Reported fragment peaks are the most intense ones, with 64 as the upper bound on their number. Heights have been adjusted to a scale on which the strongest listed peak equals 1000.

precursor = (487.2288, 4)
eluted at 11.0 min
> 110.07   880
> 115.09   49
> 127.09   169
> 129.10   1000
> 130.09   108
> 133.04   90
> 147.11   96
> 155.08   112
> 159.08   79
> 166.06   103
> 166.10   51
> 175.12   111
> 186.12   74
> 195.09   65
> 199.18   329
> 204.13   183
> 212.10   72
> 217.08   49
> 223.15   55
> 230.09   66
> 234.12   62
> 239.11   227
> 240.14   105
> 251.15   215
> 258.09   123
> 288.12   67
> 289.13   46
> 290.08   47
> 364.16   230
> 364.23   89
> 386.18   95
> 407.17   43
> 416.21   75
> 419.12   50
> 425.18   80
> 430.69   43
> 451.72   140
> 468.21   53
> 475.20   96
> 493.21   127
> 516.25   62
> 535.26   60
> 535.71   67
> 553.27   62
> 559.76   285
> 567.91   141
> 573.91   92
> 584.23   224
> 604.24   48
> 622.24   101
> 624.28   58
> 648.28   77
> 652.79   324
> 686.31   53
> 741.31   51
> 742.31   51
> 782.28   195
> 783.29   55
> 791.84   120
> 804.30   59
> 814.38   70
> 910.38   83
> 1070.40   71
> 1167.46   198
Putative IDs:
1. IIHTGEKPC[Carbamidomethyl]KC[Carbamidomethyl]EEC[Carbamidomethyl]GK (confidence 99%)
Chemical formula: C79H132N24O27S3
Error: +0.3 ppm
Stretches of unproven order: G5-E6
Peak identities:
Imm-H 110.07
y1-H2O 129.10
y1-NH3 130.09
Imm-C(cam) 133.04
y1 147.11
int. TG 159.08
y2-H2O 186.12
a2 199.18
y2 204.13
int. IH-CO 223.15
int. PC[Carbamidomethyl]-CO 230.09
int. HT 239.11
int. IH 251.15
int. PC[Carbamidomethyl] 258.09
int. TGE 288.12
int. C[Carbamidomethyl]K 289.13
int. C[Carbamidomethyl]E 290.08
y3 364.16
b3 364.23
int. KPC[Carbamidomethyl] 386.18
int. C[Carbamidomethyl]EE 419.12
int. HTGE 425.18
y14++++ 430.69
y4-H2O 475.20
y4 493.21
y8++ 535.71
y14+++ 573.91
y9++ 584.23
y5-H2O 604.24
y5 622.24
y10++ 648.28
y12++ 741.31
y6 782.28
y13++ 791.84
int. PC[Carbamidomethyl]KC[Carbamidomethyl]EE 804.30
y7 910.38
y8 1070.40
y9 1167.46

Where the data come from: Sample conditions: run type: standard. MS/MS fragmentation: HCD. No biological sample was used; the peptides were synthesised.